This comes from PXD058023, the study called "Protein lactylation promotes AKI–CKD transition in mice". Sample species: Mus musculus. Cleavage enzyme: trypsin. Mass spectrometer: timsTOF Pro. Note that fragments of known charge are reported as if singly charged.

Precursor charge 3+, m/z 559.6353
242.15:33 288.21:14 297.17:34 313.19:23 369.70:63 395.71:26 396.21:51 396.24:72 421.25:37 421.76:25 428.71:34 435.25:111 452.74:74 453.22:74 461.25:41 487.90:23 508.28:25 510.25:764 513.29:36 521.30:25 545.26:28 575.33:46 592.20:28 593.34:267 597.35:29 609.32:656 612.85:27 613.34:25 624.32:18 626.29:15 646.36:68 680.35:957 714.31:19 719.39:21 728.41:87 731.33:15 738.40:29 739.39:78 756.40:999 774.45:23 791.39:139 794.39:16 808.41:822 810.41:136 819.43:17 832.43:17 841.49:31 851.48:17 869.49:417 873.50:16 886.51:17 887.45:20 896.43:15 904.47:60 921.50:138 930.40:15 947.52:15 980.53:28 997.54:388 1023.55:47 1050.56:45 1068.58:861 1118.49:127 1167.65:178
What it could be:
#1 HEVKVYLQKEFEK, probability 90%
Molecular formula: C78H121N19O22
Precursor mass error: -5.5 ppm
Cleavages seen: 4 of 12
Neutral mass: 1675.884 Da
Residues whose order the peaks leave open: H1-V5, K9-K13
Ion assignments: 242.15 internal LQ | 297.17 b5++ | 369.70 b6-H2O++ | 395.71 y6-H2O++ | 396.21 y6-NH3++ | 435.25 b7++ | 452.74 y7-NH3++ | 461.25 y7++ | 575.33 b5-H2O+ | 593.34 b5+ | 680.35 y5+ | 728.41 a6+ | 738.40 b6-H2O+ | 756.40 b6+ | 791.39 y6-NH3+ | 808.41 y6+ | 841.49 a7+ | 851.48 b7-H2O+ | 869.49 b7+ | 904.47 y7-NH3+ | 921.50 y7+ | 980.53 b8-NH3+ | 997.54 b8+